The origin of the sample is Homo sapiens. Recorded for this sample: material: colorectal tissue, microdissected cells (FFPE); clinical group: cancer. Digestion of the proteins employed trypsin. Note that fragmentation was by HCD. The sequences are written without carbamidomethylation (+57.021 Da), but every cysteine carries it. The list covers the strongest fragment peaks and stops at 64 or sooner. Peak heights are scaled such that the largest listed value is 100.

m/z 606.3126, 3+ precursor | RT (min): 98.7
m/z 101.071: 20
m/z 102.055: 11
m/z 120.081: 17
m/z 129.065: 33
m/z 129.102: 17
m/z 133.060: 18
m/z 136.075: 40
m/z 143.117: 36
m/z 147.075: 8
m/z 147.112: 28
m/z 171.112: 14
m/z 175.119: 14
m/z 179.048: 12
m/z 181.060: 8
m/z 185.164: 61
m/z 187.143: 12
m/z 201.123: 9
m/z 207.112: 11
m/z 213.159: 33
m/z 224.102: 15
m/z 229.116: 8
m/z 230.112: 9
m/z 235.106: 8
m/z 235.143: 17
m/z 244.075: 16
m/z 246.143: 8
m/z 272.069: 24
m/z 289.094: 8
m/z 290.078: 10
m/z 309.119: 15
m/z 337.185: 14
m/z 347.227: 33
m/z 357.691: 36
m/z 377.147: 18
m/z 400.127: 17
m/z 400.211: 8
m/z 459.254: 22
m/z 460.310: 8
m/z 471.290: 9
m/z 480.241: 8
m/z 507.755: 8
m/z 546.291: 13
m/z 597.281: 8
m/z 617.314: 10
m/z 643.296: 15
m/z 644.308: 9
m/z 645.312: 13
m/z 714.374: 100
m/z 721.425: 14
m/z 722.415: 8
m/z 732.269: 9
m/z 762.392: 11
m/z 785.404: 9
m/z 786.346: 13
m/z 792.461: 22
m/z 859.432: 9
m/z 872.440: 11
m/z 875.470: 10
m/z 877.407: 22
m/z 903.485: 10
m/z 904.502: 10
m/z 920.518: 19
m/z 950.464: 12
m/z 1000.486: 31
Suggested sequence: VLDTSSLTQSAPASPTNK [very strong, 99%]
Mods: none
Monoisotopic mass: 1815.9214 Da
Matched intensity: 36%
Backbone bonds with an ion: 10 of 17
Protein: Regulatory-associated protein of mTOR (RPTOR, Q8N122)
Neutral mass: 1815.916 Da
Interpreted peaks:
y1	147.112
y4	459.254
y5	546.291
y6	617.314
y7	714.374
y7++	357.691
y8	785.404
y9	872.440
y10	1000.486
y17++	859.432
b2	213.159
y1-H2O	129.102
a2	185.164
imm(Q)	101.071